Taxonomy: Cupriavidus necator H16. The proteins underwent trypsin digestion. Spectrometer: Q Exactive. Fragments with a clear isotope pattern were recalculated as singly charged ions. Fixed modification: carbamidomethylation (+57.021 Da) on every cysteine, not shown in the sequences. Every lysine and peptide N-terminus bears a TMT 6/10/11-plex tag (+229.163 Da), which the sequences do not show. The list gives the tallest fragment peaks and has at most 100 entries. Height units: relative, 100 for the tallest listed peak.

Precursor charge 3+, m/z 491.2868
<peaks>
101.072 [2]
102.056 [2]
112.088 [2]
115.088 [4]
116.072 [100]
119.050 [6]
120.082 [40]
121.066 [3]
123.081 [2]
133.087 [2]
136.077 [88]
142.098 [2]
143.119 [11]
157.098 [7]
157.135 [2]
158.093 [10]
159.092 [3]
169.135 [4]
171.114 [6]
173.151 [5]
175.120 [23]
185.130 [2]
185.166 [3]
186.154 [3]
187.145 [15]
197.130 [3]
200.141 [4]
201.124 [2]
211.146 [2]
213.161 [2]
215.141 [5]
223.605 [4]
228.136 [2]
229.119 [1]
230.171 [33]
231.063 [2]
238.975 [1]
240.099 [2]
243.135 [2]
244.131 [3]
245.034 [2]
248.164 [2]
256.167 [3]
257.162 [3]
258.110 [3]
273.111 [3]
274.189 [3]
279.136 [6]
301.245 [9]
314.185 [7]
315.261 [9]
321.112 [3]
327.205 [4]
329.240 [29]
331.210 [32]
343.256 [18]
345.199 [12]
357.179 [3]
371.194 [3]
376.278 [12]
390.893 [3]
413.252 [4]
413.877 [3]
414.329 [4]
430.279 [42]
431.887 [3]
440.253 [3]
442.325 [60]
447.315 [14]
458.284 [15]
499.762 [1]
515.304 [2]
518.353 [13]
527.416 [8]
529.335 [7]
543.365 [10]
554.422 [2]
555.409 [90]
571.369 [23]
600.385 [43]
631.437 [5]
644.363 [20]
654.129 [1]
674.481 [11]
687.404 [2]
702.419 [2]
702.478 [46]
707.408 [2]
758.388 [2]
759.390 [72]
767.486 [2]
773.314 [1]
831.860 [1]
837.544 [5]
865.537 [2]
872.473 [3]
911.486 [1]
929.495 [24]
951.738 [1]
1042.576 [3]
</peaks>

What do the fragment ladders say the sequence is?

Precursor m/z 491.2868 at 3+ works out to 1470.839 Da neutral mass.

For the y series, read from the C-terminus and start from water plus a proton (19.018):
y1 175.120: +156.102 = R
y2 274.189: +99.069 = V
y3 331.210: +57.021 = G
y4 430.279: +99.069 = V
y5 543.365: +113.086 = L/I
y6 600.385: +57.020 = G
MH+ - last y ion: 871.46 = a gap, left open

Reading from the N-terminal end, the b series starts at a proton (1.007):
b1 343.256: +342.249 = L/I with the terminal +229.16
b2 529.335: +186.079 = W
b3 644.363: +115.028 = D
b4 759.390: +115.027 = D
b5 872.473: +113.083 = L/I
b6 929.495: +57.022 = G
b7 1042.576: +113.081 = L/I

The spectrum matches LWDDLGLVGVR, whose calculated mass is 1470.840 Da. Telling L from I takes more than these masses.

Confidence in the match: very high
Annotated peaks: 175.120 is y1 | 274.189 is y2 | 331.210 is y3 | 430.279 is y4 | 543.365 is y5 | 600.385 is y6 | 343.256 is b1 | 529.335 is b2 | 644.363 is b3 | 759.390 is b4 | 872.473 is b5 | 929.495 is b6 | 1042.576 is b7 | 158.093 is y1-17 | 257.162 is y2-17 | 314.185 is y3-17 | 413.252 is y4-17 | 911.486 is b6-18 | 315.261 is a1 | 256.167 is internal VGV | 327.205 is internal GLVG | 112.088 is imm. R-17 | 159.092 is imm. W | 230.171 is whole tag